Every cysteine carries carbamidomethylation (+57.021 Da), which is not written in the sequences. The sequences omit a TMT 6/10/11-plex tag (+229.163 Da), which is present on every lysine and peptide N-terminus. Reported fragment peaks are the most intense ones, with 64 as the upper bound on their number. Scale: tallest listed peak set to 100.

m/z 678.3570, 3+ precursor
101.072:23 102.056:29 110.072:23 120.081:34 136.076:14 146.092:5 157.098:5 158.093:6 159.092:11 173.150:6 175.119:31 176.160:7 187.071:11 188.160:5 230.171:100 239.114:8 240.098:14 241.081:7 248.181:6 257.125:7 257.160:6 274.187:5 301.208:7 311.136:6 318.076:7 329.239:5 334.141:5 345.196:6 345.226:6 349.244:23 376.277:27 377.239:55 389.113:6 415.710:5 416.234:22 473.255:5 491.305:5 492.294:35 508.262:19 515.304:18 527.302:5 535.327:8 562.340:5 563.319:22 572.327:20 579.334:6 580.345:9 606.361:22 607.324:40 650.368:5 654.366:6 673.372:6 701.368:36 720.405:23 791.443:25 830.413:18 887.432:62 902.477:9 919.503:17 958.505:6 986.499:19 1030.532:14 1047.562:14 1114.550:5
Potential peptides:
- ADVGEEGVQQALDFAVR (prob. 99%)
PTMs: only the fixed ones; Precursor mass error: +3.1 ppm
What each peak is:
101.072 23 immonium Q
102.056 29 immonium E
110.072 23 none
120.081 34 immonium F
136.076 14 none
146.092 5 none
157.098 5 VG internal
158.093 6 y1-NH3
159.092 11 none
173.150 6 none
175.119 31 y1
176.160 7 none
187.071 11 GE internal
188.160 5 none
230.171 100 whole tag
239.114 8 none
240.098 14 none
241.081 7 none
248.181 6 none
257.125 7 QQ internal
257.160 6 y2-NH3
274.187 5 y2
301.208 7 b1
311.136 6 none
318.076 7 none
329.239 5 none
334.141 5 DFA internal
345.196 6 none
345.226 6 y3
349.244 23 none
376.277 27 none
377.239 55 none
389.113 6 none
415.710 5 none
416.234 22 b2
473.255 5 none
491.305 5 none
492.294 35 y4
508.262 19 none
515.304 18 b3
527.302 5 none
535.327 8 none
562.340 5 none
563.319 22 none
572.327 20 b4
579.334 6 none
580.345 9 none
606.361 22 none
607.324 40 y5
650.368 5 none
654.366 6 none
673.372 6 a5
701.368 36 b5
720.405 23 y6
791.443 25 y7
830.413 18 b6
887.432 62 b7
902.477 9 y8-NH3
919.503 17 y8
958.505 6 a8
986.499 19 b8
1030.532 14 y9-NH3
1047.562 14 y9
1114.550 5 b9

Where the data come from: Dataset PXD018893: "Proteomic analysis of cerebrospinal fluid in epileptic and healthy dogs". The sample originates from Canis lupus familiaris. The sample was digested using trypsin. MS instrument: Q Exactive Plus.